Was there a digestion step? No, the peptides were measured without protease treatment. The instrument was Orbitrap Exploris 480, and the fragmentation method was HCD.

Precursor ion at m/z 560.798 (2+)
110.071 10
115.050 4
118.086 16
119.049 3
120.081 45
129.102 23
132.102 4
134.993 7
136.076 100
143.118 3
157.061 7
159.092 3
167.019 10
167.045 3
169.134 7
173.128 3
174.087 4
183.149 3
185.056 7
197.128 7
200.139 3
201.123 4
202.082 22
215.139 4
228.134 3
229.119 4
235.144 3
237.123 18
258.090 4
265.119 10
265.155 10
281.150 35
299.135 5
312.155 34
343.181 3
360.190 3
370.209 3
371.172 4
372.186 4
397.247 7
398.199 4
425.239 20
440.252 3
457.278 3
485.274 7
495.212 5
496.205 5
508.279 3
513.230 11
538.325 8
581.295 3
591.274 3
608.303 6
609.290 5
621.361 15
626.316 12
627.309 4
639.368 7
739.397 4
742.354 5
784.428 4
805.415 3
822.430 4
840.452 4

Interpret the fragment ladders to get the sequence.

From precursor m/z 560.798 and charge 2+, the neutral mass comes to 1119.581 Da.

Reading from the N-terminal end, the b series starts at a proton (1.007):
b2 202.082: +201.075 = a gap consistent with N + S
b3 299.135: +97.053 = P
b4 398.199: +99.064 = V
b5 513.230: +115.031 = D
b6 626.316: +113.086 = L/I
b7 739.397: +113.081 = L/I
b8 840.452: +101.055 = T
Whole peptide (MH+, less water) minus the last b ion: 262.13 = a gap consistent with V + Y

Combined: {201.075}PVDLLT{262.13}. These steps give only the mass of each gap. Leu and Ile weigh the same, so both are written L.

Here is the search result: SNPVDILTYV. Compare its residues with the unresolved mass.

201.075: SN, 201.075 by calculation
262.13: YV, 262.132 by calculation
Its calculated mass is 1119.581 Da, and the precursor gives 1119.581.

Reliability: near certain
Fragment matches: y1 +V (118.086); y2 +Y (281.150); b2 +SN (202.082); b3 +P (299.135); b4 +V (398.199); b5 +D (513.230); b6 +I (626.316); b7 +L (739.397); b8 +T (840.452); b2-17 (185.056); b5-17 (496.205); b6-18 (608.303); b6-17 (609.290); b8-18 (822.430); a2 (174.087); a4 (370.209); internal PV-28 (169.134); internal PV (197.128); internal DI-28 (201.123); internal LT (215.139); internal DI (229.119); internal TY-28 (237.123); internal TY (265.119); internal PVD (312.155); internal PVDI (425.239); internal PVDIL (538.325); internal PVDILT (639.368); Y immonium (136.076)